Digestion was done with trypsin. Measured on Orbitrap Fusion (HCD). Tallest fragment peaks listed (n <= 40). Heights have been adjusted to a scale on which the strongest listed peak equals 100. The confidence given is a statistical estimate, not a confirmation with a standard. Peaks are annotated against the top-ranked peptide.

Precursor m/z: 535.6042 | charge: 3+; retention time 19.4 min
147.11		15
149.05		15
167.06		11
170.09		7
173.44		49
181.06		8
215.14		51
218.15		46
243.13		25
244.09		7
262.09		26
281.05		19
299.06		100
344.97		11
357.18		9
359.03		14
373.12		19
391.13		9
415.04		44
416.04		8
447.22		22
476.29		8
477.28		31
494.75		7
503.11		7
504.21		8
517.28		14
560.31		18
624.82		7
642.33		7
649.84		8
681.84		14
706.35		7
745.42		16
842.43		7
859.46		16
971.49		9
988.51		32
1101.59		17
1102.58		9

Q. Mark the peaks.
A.
215.14: a2
218.15: y2
988.51: y9
262.09: internal NM[Oxidation]
243.13: b2
447.22: y4
373.12: internal ENM[Oxidation]-H2O
560.31: y5
1101.59: y10
859.46: y8
745.42: y7
147.11: y1
681.84: y12^2
357.18: b3
391.13: internal ENM[Oxidation]
971.49: y9-NH3
504.21: b4
624.82: y11^2
244.09: internal EN
494.75: y9^2
842.43: y8-NH3

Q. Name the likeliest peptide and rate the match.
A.
- IENM[Oxidation]IENGKINDAK | 99%

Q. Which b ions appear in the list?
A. b2, b3 and b4.

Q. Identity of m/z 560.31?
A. Ion: y5. m/z: 560.31. Corresponds to the last 5 residues (INDAK), charge 1+.

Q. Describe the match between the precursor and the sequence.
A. Theory gives m/z 535.6031; the error is then +2.0 ppm.